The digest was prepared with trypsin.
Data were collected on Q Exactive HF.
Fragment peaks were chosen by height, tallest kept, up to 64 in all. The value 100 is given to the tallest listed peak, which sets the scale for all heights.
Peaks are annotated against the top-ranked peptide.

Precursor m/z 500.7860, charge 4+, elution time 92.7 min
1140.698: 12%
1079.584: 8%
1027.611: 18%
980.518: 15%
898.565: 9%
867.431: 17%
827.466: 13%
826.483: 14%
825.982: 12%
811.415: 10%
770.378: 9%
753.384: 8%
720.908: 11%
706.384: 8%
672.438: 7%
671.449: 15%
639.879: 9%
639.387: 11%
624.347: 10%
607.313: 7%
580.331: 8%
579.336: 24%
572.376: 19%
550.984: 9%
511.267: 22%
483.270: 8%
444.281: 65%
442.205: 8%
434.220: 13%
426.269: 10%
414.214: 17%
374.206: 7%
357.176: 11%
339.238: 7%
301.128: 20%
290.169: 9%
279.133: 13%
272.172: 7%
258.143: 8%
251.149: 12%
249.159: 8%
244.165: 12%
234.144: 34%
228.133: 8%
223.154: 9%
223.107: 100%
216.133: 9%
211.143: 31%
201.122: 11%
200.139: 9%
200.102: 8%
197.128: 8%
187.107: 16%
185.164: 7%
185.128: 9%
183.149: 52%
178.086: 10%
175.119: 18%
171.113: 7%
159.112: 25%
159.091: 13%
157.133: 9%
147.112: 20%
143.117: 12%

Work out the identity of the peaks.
{"444.281": "y4", "234.144": "y2", "159.112": "a2", "511.267": "PIYH internal", "147.112": "y1", "572.376": "y5", "1027.611": "y9", "414.214": "IYH internal", "187.107": "b2", "671.449": "y6", "826.483": "y14²⁺ iso1", "825.982": "y14²⁺", "1140.698": "y10", "357.176": "IEN internal", "639.387": "y11²⁺", "720.908": "y12²⁺", "426.269": "y4-H2O", "624.347": "PIYHI internal", "898.565": "y8", "216.133": "y2-H2O", "550.984": "y14³⁺", "339.238": "KPI internal", "374.206": "YPI internal"}

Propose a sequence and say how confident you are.
VSYPIYHIENIVKPISK
Confidence in the match: 0.99

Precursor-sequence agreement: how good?
Error +0.3 ppm vs. calculated m/z 500.7858.